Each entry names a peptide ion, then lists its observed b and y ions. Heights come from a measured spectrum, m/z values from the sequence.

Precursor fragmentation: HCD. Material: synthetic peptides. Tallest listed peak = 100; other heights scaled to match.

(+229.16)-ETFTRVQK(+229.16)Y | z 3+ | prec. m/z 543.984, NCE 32
182.081	25	y1
334.202	6	y3^2+
359.213	43	b1
383.737	6	y4^2+
432.742	66	b5^2+
460.260	40	b2
461.787	11	y5^2+
482.277	6	b6^2+
512.311	11	y6^2+
539.339	100	y2
546.306	11	b7^2+
585.845	17	y7^2+
607.329	74	b3
636.369	87	y8^2+
667.398	70	y3
708.377	25	b4
766.466	53	y4

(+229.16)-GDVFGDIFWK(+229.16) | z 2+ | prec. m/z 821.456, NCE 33
287.192	9	b1
376.276	49	y1
402.219	74	b2
501.287	31	b3
562.355	38	y2
648.355	20	b4
705.377	7	b5
709.423	33	y3
820.404	100	b6
822.508	68	y4
933.488	26	b7
937.534	8	y5
994.556	20	y6
1080.556	25	b8
1141.624	20	y7
1240.693	16	y8
1266.636	10	b9
1355.720	3	y9

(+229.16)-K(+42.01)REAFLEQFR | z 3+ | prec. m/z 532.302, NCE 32
175.119	60	y1
278.692	29	b2^2+
322.187	10	y2
343.213	33	b3^2+
346.690	4	y5^2+
378.732	10	b4^2+
400.276	6	b1
420.224	3	y6^2+
450.246	44	y3
452.266	23	b5^2+
508.808	35	b6^2+
573.329	100	b7^2+
579.289	60	y4
598.315	5	y9^2+
637.359	93	b8^2+
692.373	47	y5
710.893	31	b9^2+
839.441	24	y6
903.525	3	b5
910.478	18	y7
1039.521	10	y8
1145.652	4	b7
1273.710	4	b8

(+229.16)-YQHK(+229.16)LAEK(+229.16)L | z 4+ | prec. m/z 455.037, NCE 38
132.102	4	y1
329.679	45	b3^2+
339.208	58	b4^3+
376.903	17	b5^3+
393.234	23	b1
400.582	7	b6^3+
443.596	5	b7^3+
489.360	28	y2
508.308	30	b4^2+
521.292	100	b2
562.682	2	b8^3+
564.850	4	b5^2+
580.394	22	y6^2+
600.369	9	b6^2+
618.402	28	y3
648.924	3	y7^2+
658.351	3	b3
664.890	4	b7^2+
689.440	36	y4
802.524	18	y5

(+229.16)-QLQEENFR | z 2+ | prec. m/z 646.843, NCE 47
175.119	70	y1
322.187	17	y2
358.229	100	b1
436.230	29	y3
471.313	50	b2
565.273	18	y4
599.371	39	b3
694.315	5	y5
728.414	28	b4
822.374	4	y6
857.457	13	b5
935.458	9	y7

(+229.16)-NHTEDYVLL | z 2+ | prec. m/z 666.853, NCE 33
132.102	1	y1
245.186	11	y2
344.213	1	b1
356.185	6	b4^2+
413.698	100	b5^2+
495.230	88	b6^2+
544.764	18	b7^2+
582.320	2	b3
711.362	2	b4
826.389	12	b5
989.453	13	b6
1088.521	8	b7

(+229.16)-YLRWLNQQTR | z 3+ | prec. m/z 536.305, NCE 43
175.119	100	y1
276.167	23	y2
331.713	55	b3^2+
393.234	69	b1
404.225	18	y3
424.753	11	b4^2+
481.295	18	b5^2+
506.318	35	b2
532.284	30	y4
538.316	47	b6^2+
551.299	4	y8^2+
602.345	28	b7^2+
607.841	8	y9^2+
662.419	4	b3
666.375	16	b8^2+
716.899	12	b9^2+
759.411	32	y6
945.490	30	y7
961.582	1	b5
1075.625	4	b6

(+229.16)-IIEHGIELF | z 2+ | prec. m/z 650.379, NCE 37
166.086	6	y1
279.170	3	y2
343.254	6	b1
361.724	43	b4^2+
390.234	100	b5^2+
446.776	18	b6^2+
456.338	6	b2
511.298	48	b7^2+
567.840	6	b8^2+
585.381	35	b3
722.440	11	b4
779.461	16	b5
892.545	4	b6
1021.588	3	b7